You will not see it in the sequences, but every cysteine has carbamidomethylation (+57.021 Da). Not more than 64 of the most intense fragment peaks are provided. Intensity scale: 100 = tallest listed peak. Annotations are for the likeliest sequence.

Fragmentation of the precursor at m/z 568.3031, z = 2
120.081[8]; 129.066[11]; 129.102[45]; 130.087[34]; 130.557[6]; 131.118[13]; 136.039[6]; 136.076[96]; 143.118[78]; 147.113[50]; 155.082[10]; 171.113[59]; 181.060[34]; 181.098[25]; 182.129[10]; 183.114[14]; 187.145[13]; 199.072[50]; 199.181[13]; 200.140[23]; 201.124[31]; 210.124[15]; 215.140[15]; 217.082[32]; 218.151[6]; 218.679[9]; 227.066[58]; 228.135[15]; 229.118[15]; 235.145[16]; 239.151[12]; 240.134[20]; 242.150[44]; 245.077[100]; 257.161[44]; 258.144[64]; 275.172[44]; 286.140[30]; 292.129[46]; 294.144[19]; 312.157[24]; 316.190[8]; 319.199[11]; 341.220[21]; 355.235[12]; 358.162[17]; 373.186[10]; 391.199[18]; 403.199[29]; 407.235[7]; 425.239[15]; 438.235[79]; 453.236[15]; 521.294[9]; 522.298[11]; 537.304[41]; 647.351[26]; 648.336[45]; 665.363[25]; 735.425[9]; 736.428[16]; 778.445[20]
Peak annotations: 147.11 (y1+); 275.17 (y2+); 438.24 (y3+); 537.30 (y4+); 665.36 (y5+); 778.45 (y6+); 245.08 (b2+); 358.16 (b3+); 129.10 (y1-H2O+); 130.09 (y1-NH3+); 257.16 (y2-H2O+); 258.14 (y2-NH3+); 648.34 (y5-NH3+); 227.07 (b2-H2O+); 453.24 (b4-H2O+); 217.08 (a2+); 200.14 (internal-QV-CO); 201.12 (internal-DL-CO); 228.14 (internal-QV); 229.12 (internal-DL); 242.15 (internal-LQ); 292.13 (internal-YQ); 341.22 (internal-LQV); 355.24 (internal-LLQ); 391.20 (internal-QVY); 136.08 (imm Y)
Matches: {"EDLLQVYQK": 0.99}
Mods: none
Theoretical neutral mass: 1134.5921 Da
Error: -0.4 ppm
From protein: Outer membrane protein TolC (tolC, B4EW37)
Residues: 23-31
Neutral mass: 1134.592 Da
Specificity: one end was not made by the enzyme

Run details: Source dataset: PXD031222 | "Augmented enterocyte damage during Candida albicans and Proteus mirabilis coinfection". Species listed for the study: Candida albicans and Proteus mirabilis HI4320. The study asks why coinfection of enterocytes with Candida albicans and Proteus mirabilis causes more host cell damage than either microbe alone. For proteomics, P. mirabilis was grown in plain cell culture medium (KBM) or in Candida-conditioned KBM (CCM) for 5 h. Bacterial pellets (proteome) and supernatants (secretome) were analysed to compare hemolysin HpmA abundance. The sample: strain: HI4320; medium: KBM cell culture medium; treatment: none (unconditioned medium); time: 5 h. The proteins had been digested by trypsin. Run on Q Exactive HF.